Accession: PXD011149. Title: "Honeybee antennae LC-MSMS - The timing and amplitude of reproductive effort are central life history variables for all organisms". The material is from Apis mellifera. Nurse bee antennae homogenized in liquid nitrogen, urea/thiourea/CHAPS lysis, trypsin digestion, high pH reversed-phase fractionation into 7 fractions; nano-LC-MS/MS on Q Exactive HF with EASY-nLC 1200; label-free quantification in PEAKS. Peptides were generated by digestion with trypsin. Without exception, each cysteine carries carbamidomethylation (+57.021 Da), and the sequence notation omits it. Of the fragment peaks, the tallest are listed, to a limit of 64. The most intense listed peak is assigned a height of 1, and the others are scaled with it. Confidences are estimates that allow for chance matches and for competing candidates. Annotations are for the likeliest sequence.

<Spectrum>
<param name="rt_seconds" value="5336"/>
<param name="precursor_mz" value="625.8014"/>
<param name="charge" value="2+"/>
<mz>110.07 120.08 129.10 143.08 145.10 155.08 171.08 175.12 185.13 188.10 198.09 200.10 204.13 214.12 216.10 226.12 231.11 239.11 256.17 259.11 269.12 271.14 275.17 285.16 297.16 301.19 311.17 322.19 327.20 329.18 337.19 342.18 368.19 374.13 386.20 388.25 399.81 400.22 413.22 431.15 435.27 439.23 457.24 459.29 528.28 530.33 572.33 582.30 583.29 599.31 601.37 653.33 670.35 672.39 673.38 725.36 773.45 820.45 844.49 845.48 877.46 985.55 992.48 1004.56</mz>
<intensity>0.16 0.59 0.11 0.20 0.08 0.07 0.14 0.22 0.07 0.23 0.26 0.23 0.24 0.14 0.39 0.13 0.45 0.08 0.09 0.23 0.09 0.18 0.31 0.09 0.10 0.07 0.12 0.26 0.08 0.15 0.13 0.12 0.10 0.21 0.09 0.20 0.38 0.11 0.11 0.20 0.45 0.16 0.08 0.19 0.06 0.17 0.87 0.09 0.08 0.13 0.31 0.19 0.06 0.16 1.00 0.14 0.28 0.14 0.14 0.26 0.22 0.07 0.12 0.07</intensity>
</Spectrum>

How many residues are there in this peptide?
10 residues.

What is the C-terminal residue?
Arginine (R).

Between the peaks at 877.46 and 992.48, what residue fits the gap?
Measured gap 115.02 versus residue mass 115.03: a match to aspartate (D).

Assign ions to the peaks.
175.12 (y(1)), 322.19 (y(2)), 435.27 (y(3)), 572.33 (y(4)), 673.38 (y(5)), 337.19 (y(5)^2+), 820.45 (y(6)), 877.46 (y(7)), 439.23 (y(7)^2+), 992.48 (y(8)), 259.11 (b(2)), 374.13 (b(3)), 431.15 (b(4)), 231.11 (a(2)), 239.11 (internal-TH), 110.07 (immonium H), 120.08 (immonium F)

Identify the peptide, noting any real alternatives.
[Gln->pyro-Glu]-QFDGFTHLFR, high, 99%
Likely also present: NTLAQAAAQSAATAAAALAGK, charge 3, m/z 624.34; its peaks: 204.13 (y(2)), 216.10 (b(2)), 275.17 (y(3)), 329.18 (b(3)), 388.25 (y(4)), 459.29 (y(5)), 528.28 (b(5)), 530.33 (y(6)), 599.31 (b(6)), 670.35 (b(7)), 773.45 (y(9)), 844.49 (y(10))